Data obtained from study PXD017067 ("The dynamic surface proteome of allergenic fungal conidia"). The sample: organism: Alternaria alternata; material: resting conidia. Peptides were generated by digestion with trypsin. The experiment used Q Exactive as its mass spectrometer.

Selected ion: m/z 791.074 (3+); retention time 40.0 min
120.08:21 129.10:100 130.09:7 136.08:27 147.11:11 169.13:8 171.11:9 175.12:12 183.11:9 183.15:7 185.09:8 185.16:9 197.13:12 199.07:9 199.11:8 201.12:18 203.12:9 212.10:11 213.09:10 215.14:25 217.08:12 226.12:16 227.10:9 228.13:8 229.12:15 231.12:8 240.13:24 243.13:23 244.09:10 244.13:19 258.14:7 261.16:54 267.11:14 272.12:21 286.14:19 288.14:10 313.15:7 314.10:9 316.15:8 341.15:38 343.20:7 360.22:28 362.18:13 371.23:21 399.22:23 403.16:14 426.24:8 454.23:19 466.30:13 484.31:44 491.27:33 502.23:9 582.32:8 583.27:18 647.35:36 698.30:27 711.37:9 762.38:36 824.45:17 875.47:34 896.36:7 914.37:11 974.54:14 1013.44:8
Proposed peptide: IEKIPGGEIEDSEVLDGVMVNK (confidence 99%)
Modified residues: none | Chemical formula: C102H171N25O37S | Explained intensity: 60% | Bond coverage: 12 of 21 | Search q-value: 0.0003 | From protein: T-complex protein 1 subunit gamma (AA0117_g7943, A0A177DZ51) | Location: 203-224
Ions assigned:
147.11 → y1 +K
261.16 → y2 +N
360.22 → y3 +V
491.27 → y4 +M
647.35 → y6 +GV
762.38 → y7 +D
875.47 → y8 +L
974.54 → y9 +V
243.13 → b2 +IE
371.23 → b3 +K
484.31 → b4 +I
824.45 → b8
129.10 → y1-18
130.09 → y1-17
244.13 → y2-17
343.20 → y3-17
466.30 → b4-18
215.14 → a2
212.10 → int PGG
244.09 → int GGE
272.12 → int DGV
286.14 → int LDG
288.14 → int GVM
316.15 → int SEV
341.15 → int PGGE
403.16 → int DGVM
454.23 → int PGGEI